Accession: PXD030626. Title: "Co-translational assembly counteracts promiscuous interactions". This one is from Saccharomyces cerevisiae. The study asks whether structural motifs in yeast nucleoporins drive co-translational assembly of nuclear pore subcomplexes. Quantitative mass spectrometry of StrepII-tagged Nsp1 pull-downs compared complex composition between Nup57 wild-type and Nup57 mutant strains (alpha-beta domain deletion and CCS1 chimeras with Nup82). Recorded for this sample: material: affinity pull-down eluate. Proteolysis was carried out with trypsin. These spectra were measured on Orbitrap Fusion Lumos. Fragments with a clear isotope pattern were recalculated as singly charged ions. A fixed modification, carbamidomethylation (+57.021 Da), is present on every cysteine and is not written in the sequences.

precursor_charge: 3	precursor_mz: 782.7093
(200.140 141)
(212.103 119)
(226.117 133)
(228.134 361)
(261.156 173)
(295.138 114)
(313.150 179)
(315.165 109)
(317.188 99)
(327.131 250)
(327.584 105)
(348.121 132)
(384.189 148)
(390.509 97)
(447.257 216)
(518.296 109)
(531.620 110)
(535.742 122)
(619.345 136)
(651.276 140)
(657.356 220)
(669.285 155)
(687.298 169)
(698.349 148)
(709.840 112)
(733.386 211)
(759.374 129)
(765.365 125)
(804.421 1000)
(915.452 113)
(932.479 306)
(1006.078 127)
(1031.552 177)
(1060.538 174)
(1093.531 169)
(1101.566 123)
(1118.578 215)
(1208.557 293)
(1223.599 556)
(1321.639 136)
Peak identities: 228.134 (a3), 261.156 (y2), 295.138 (internal-PTN-H2O), 313.150 (internal-PTN), 315.165 (internal-SNI), 327.131 (internal-PND), 384.189 (internal-APTN), 447.257 (y4), 518.296 (y5), 619.345 (y6), 733.386 (y7), 804.421 (y8), 1031.552 (y10), 1101.566 (y11-NH3), 1118.578 (y11)
Candidate sequences:
  SAPNDSTTAPTNASNIANTASVNK (90%)
Precursor error: -1.5 ppm
Bonds covered: 8 of 23
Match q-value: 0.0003
Species: Saccharomyces cerevisiae
Neutral mass: 2345.106 Da